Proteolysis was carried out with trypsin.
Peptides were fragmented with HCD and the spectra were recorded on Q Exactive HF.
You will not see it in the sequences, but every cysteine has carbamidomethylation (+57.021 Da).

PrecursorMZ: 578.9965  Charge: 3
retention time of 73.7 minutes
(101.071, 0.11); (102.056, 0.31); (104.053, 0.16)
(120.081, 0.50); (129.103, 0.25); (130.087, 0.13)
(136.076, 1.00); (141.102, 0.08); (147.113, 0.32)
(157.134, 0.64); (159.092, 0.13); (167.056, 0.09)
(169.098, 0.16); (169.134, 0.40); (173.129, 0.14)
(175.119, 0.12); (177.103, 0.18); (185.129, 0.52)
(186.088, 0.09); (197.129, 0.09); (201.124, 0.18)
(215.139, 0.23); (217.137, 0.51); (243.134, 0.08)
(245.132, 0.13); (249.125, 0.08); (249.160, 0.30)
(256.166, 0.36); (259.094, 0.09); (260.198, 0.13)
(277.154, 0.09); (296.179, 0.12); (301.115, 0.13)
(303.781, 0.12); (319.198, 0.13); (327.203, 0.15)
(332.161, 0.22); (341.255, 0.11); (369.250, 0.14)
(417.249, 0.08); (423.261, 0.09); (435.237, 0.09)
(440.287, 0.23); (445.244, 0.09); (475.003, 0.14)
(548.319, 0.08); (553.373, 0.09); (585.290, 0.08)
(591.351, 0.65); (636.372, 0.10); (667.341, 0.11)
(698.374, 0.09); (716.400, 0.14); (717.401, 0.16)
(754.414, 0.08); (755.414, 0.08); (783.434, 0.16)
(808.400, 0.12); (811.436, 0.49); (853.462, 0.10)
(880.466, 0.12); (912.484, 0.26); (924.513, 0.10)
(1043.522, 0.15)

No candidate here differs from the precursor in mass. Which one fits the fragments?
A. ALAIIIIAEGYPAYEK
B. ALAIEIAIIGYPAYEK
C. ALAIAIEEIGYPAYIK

C - ALAIAIEEIGYPAYIK. How many b and y ions match? 4 for A, 4 for B and 13 for C.

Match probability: 0.99
Fragment matches: 147.113: y1; 260.198: y2; 423.261: y3; 591.351: y5; 296.179: y5^2; 754.414: y6; 811.436: y7; 924.513: y8; 185.129: b2; 256.166: b3; 369.250: b4; 440.287: b5; 553.373: b6; 129.103: y1-H2O; 130.087: y1-NH3; 157.134: a2; 341.255: a4; 141.102: int(PA-CO); 169.098: int(PA); 215.139: int(IE-CO); 243.134: int(IE); 249.160: int(YI-CO); 259.094: int(EE); 277.154: int(YI); 332.161: int(YPA); 445.244: int(PAYI); 102.056: imm E; 136.076: imm Y